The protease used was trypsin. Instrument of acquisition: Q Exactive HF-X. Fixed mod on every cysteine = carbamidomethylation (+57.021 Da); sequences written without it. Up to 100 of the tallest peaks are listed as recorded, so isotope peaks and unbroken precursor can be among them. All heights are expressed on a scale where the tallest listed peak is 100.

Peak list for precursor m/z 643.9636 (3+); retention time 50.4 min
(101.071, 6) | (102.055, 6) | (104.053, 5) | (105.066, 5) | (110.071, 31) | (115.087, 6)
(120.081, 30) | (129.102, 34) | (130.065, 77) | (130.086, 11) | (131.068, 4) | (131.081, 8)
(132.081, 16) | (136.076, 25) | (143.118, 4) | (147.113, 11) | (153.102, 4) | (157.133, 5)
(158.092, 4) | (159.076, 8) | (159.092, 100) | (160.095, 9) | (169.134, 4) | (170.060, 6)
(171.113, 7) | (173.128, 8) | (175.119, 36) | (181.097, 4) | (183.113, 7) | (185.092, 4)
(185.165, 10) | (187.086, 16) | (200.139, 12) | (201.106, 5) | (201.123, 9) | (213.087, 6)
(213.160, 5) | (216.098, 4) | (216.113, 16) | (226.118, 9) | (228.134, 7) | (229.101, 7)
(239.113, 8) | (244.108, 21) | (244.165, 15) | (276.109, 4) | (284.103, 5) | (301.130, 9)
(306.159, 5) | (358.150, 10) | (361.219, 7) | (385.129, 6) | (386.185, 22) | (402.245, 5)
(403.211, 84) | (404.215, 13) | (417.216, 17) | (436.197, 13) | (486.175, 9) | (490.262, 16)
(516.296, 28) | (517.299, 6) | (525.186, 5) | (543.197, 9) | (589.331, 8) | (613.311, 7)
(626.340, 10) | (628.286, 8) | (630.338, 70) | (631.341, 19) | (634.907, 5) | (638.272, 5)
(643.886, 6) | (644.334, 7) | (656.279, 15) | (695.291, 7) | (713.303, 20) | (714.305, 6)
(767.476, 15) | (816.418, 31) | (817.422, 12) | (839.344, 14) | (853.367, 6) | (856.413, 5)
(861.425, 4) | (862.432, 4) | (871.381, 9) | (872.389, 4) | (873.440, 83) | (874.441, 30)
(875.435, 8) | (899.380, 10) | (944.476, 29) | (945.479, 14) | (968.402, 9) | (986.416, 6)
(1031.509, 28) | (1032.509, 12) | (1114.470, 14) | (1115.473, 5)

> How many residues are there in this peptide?
17 amino acid residues.

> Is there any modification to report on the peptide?
No modifications to list.

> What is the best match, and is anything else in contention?
* SCHTGLGWSAGWNIPMR (confident, 99%)

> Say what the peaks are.
ion	m/z
imm. M	104.053
imm. H	110.071
int(TG-CO)	131.081
int(GL-CO)	143.118
y1-NH3+	158.092
int(TG)	159.076
imm. W	159.092
imm. W iso1	160.095
int(GL)	171.113
y1+	175.119
int(NI-CO)	200.139
int(PM-CO)	201.106
int(SAG)	216.098
int(GW-CO)	216.113
int(NI)	228.134
int(PM)	229.101
int(HT)	239.113
int(GW)	244.108
int(WN)	301.130
y2+	306.159
int(GWN)	358.150
b3+	385.129
y3-NH3+	386.185
y3+	403.211
y3+ iso1	404.215
b4+	486.175
y4+	516.296
y4+ iso1	517.299
b5-H2O+	525.186
b5+	543.197
y5-NH3+	613.311
a6+	628.286
y5+	630.338
y5+ iso1	631.341
b6-H2O+	638.272
b6+	656.279
b7-H2O+	695.291
b7+	713.303
b7+ iso1	714.305
y6+	816.418
y6+ iso1	817.422
y7-NH3+	856.413
a8+	871.381
a8+ iso1	872.389
y7+	873.440
y7+ iso1	874.441
b8+	899.380
y8+	944.476
y8+ iso1	945.479
b9-H2O+	968.402
b9+	986.416
y9+	1031.509
y9+ iso1	1032.509
b11+	1114.470
b11+ iso1	1115.473

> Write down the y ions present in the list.
y1, y2, y3, y4, y5, y6, y7, y8 and y9.